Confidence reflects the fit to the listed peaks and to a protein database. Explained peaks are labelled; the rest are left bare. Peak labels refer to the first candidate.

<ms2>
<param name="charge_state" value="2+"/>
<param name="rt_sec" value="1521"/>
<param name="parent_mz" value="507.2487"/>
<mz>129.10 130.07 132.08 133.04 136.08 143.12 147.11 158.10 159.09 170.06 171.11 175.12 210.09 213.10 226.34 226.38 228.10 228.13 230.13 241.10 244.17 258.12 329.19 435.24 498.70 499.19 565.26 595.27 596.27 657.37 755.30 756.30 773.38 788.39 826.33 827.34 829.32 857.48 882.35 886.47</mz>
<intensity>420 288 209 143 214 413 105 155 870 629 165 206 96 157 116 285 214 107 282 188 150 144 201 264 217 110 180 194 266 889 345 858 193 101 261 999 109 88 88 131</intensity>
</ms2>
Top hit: none found
Measured neutral mass: 1012.483 Da

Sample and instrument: The analysed material came from Homo sapiens. Cleavage enzyme: trypsin. Fragmentation by HCD; spectra measured on Orbitrap Exploris 480.